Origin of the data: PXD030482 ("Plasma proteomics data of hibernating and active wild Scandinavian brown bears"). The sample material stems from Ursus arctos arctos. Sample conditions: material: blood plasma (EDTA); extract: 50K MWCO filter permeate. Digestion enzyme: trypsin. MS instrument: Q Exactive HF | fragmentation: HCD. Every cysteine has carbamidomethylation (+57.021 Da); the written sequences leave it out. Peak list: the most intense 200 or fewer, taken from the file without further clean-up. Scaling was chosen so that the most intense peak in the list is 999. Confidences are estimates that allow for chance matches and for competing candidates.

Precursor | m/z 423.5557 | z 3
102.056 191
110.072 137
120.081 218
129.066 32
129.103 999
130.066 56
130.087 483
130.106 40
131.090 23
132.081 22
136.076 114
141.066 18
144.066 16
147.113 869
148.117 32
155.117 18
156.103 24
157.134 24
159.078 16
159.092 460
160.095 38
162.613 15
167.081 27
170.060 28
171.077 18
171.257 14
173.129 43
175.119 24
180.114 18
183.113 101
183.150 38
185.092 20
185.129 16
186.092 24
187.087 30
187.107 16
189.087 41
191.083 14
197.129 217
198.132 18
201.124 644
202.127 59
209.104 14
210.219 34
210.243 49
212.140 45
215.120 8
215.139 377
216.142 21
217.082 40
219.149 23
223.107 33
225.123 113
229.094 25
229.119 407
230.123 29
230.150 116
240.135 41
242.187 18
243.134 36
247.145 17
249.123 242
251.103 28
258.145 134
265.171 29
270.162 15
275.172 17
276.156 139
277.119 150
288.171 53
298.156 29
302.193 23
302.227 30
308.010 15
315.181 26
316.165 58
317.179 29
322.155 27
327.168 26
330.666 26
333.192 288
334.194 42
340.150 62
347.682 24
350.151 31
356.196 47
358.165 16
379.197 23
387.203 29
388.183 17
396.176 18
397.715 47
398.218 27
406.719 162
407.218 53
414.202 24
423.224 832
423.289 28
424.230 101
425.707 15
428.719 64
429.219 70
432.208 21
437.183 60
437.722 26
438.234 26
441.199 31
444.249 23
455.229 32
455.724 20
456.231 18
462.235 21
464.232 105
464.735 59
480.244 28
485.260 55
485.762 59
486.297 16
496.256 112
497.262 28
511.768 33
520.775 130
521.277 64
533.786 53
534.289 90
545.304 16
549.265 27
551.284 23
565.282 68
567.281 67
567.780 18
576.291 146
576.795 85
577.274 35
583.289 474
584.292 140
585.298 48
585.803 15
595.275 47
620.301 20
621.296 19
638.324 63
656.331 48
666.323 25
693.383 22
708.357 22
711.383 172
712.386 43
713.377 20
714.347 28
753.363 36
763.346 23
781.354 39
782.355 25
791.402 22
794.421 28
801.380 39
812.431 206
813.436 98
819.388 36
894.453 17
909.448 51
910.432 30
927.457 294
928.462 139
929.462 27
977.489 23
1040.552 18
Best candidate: VELDTKSYWK
Conf.: 99%
Molecular formula: C59H89N13O18; Monoisotopic mass: 1267.6449 Da; Error: +0.3 ppm; Intensity explained: 65%; Backbone bonds with an ion: 8 of 9; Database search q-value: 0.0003; Measured neutral mass: 1267.645 Da; Order not fixed by the main ion series: V1-E2
What each peak is: 102.06 (immonium E), 129.10 (y1-H2O), 130.09 (y1-NH3), 130.11 (y1-H2O 13C), 131.09 (y1-NH3 13C), 136.08 (immonium Y), 147.11 (y1), 148.12 (y1 13C), 159.09 (immonium W), 160.10 (immonium W 13C), 189.09 (int. DT-CO), 201.12 (a2), 202.13 (a2 13C), 212.14 (int. TK-H2O), 215.14 (int. EL-CO), 216.14 (int. EL-CO 13C), 217.08 (int. DT), 223.11 (int. SY-CO), 225.12 (int. EL-H2O), 229.12 (b2), 230.12 (b2 13C), 230.15 (int. TK), 243.13 (int. EL), 251.10 (int. SY), 315.18 (y2-H2O), 316.17 (y2-NH3), 317.18 (int. TKS), 322.16 (int. YW-CO), 333.19 (y2), 334.19 (y2 13C), 347.68 (y5-NH3 2+), 350.15 (int. YW), 356.20 (y5 2+), 379.20 (int. KSY), 387.20 (b7 2+), 397.72 (y6-H2O 2+), 398.22 (y6-H2O 2+ 13C), 406.72 (y6 2+), 407.22 (y6 2+ 13C), 432.21 (int. DTKS), 437.18 (int. SYW), 455.23 (y7-H2O 2+), 455.72 (y7-NH3 2+), 464.23 (y7 2+), 464.74 (y7 2+ 13C), 480.24 (int. TKSY), 496.26 (y3), 497.26 (y3 13C), 511.77 (y8-H2O 2+), 520.78 (y8 2+), 521.28 (y8 2+ 13C), 565.28 (y4-H2O), 576.29 (y9-H2O 2+), 576.80 (y9-H2O 2+ 13C), 583.29 (y4), 584.29 (y4 13C), 585.30 (y4 13C2), 711.38 (y5), 712.39 (y5 13C), 794.42 (y6-H2O), 812.43 (y6), 813.44 (y6 13C), 909.45 (y7-H2O), 910.43 (y7-NH3), 927.46 (y7), 928.46 (y7 13C), 929.46 (y7 13C2)